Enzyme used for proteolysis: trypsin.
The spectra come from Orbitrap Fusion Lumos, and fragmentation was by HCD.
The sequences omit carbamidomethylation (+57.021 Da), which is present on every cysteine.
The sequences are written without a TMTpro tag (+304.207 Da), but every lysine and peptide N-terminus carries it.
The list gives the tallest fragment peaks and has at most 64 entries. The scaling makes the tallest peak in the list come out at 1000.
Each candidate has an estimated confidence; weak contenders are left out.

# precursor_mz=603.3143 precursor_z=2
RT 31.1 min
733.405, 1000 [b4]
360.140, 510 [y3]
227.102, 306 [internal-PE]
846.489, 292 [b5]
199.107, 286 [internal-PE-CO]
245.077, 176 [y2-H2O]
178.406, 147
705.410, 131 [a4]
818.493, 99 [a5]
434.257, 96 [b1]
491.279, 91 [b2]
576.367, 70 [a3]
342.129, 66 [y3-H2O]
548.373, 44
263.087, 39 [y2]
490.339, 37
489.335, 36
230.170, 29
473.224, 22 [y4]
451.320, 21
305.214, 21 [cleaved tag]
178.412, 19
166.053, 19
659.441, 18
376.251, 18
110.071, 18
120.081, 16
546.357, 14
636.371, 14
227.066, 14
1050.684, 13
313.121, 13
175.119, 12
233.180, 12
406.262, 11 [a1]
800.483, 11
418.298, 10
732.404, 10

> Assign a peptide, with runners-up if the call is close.
  EGLELPED	99%

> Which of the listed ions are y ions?
y2, y3 and y4.

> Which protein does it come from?
Putative heat shock protein HSP 90-alpha A5 (HSP90AA5P, Q58FG0), residues 232 to 239; number of other genes with the same peptide: 5.

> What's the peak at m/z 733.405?
m/z 733.405 corresponds to b4, i.e. the first 4 residues (EGLE), charge 1+.

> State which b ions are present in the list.
b1, b2, b4 and b5.